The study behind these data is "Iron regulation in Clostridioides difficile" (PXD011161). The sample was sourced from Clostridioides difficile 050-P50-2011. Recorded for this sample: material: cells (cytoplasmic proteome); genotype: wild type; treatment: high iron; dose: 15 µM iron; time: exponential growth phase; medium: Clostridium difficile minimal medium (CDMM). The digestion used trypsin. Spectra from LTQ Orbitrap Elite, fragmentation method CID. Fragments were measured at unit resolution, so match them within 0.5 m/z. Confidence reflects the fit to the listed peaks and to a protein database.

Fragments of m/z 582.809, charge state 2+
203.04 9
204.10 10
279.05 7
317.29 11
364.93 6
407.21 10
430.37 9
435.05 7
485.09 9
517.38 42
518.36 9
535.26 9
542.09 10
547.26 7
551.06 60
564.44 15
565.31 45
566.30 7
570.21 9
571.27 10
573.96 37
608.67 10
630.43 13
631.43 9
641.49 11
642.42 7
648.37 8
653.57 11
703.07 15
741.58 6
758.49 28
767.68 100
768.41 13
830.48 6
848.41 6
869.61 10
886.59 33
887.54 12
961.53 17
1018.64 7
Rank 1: M[Oxidation]MQQLSLLGK
ID confidence: 55%
Alternative assignments: MM[Oxidation]QQLSLLGK, 45%
These differ only in where the modification sits.
Observed mass: 1163.603 Da
Ions assigned, assuming the first: 204.10 -> y2 | 279.05 -> b2 | 317.29 -> y3 | 407.21 -> b3 | 430.37 -> y4 | 435.05 -> y8-H2O 2+ | 517.38 -> y5 | 518.36 -> y5 isotope | 535.26 -> b4 | 573.96 -> prec-H2O 2+ | 630.43 -> y6 | 648.37 -> b5 | 741.58 -> y7-NH3 | 758.49 -> y7 | 830.48 -> b7-H2O | 848.41 -> b7 | 869.61 -> y8-NH3 | 886.59 -> y8 | 887.54 -> y8 isotope | 961.53 -> b8 | 1018.64 -> b9